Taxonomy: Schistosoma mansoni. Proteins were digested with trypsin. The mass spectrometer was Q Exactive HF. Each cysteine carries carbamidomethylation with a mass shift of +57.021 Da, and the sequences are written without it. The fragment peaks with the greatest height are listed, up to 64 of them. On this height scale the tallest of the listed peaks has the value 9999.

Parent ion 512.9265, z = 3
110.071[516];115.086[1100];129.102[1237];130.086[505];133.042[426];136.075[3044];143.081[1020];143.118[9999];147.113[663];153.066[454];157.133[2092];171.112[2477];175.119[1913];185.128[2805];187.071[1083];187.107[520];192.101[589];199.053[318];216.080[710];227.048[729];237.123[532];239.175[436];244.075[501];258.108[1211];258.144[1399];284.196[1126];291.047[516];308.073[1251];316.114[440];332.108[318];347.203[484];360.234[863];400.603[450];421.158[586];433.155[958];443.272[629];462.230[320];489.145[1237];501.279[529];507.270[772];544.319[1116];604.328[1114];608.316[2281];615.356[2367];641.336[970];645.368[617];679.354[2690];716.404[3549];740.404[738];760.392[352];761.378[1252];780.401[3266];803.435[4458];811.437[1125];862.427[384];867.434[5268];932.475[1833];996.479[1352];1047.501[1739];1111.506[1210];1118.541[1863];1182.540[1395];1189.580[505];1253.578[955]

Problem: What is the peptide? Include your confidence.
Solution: GILAADESTATM[+15.9949]GKR
Posterior probability: 99%

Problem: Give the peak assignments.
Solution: {"143.12": "a2", "867.43": "y8", "803.44": "y8-CH4SO", "716.40": "y7-CH4SO", "780.40": "y7", "679.35": "y6", "171.11": "b2", "615.36": "y6-CH4SO", "608.32": "y5", "175.12": "y1", "1118.54": "y11-CH4SO", "932.48": "y9-CH4SO", "1047.50": "y10-CH4SO", "1182.54": "y11", "996.48": "y9", "258.11": "int AAD", "1111.51": "y10", "284.20": "b3", "544.32": "y5-CH4SO", "433.16": "int DEST", "1253.58": "y12", "360.23": "y3", "507.27": "y4", "443.27": "y4-CH4SO", "1189.58": "y12-CH4SO", "316.11": "int ADE", "332.11": "int DES"}

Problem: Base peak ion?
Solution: Peak at m/z 143.118, assigned a2: the first 2 residues (GI), charge 1+, minus CO.